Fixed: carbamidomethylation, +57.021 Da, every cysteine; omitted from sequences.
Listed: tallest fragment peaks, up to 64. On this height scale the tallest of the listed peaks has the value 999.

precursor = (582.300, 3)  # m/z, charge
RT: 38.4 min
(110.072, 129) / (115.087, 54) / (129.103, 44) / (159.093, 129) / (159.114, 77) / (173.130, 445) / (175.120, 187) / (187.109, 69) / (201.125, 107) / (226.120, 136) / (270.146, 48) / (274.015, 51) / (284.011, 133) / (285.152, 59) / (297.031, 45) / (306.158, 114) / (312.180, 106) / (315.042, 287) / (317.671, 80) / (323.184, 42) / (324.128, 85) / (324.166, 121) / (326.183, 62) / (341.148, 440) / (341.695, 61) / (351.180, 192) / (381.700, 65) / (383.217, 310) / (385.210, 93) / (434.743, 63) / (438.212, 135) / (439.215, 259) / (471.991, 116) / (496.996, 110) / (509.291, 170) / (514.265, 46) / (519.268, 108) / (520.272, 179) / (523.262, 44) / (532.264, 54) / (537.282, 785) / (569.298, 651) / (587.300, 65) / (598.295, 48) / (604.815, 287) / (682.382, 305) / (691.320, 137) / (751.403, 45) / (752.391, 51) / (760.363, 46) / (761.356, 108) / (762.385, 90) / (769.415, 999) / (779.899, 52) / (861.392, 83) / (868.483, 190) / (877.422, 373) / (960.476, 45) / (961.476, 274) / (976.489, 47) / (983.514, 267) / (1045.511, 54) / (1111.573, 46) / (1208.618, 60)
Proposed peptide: SVHGGVPQN(deam)VSLWAHR
Probability: 0.90
Elemental formula: C77H117N25O22
Calculated monoisotopic mass: 1743.8805 Da
Explained intensity: 78%
Backbone bonds with an ion: 13 of 15
Species: Homo sapiens
Observed mass: 1743.878 Da
Assigned peaks:
(110.072, 129) imm H / (115.087, 54) unassigned / (129.103, 44) unassigned / (159.093, 129) imm W / (159.114, 77) a2 / (173.130, 445) SL-CO internal / (175.120, 187) y1 / (187.109, 69) b2 / (201.125, 107) SL internal / (226.120, 136) PQ internal / (270.146, 48) unassigned / (274.015, 51) unassigned / (284.011, 133) unassigned / (285.152, 59) y4 2+ / (297.031, 45) unassigned / (306.158, 114) b3-H2O / (312.180, 106) y2 / (315.042, 287) unassigned / (317.671, 80) b7 2+ / (323.184, 42) unassigned / (324.128, 85) unassigned / (324.166, 121) b3 / (326.183, 62) unassigned / (341.148, 440) PQN(deam) internal / (341.695, 61) y5 2+ / (351.180, 192) VHGG internal / (381.700, 65) b8 2+ / (383.217, 310) y3 / (385.210, 93) y6 2+ / (434.743, 63) y7 2+ / (438.212, 135) b5 / (439.215, 259) b9 2+ / (471.991, 116) unassigned / (496.996, 110) unassigned / (509.291, 170) unassigned / (514.265, 46) unassigned / (519.268, 108) b6-H2O / (520.272, 179) y14 3+ / (523.262, 44) b11-H2O 2+ / (532.264, 54) b11 2+ / (537.282, 785) b6 / (569.298, 651) y4 / (587.300, 65) unassigned / (598.295, 48) unassigned / (604.815, 287) y10 2+ / (682.382, 305) y5 / (691.320, 137) unassigned / (751.403, 45) y6-H2O / (752.391, 51) y6-NH3 / (760.363, 46) unassigned / (761.356, 108) unassigned / (762.385, 90) unassigned / (769.415, 999) y6 / (779.899, 52) y14 2+ / (861.392, 83) unassigned / (868.483, 190) y7 / (877.422, 373) b9 / (960.476, 45) unassigned / (961.476, 274) unassigned / (976.489, 47) b10 / (983.514, 267) y8 / (1045.511, 54) b11-H2O / (1111.573, 46) y9 / (1208.618, 60) y10

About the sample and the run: Source species: Homo sapiens. The digest was prepared with trypsin. Peptide fragmentation: HCD.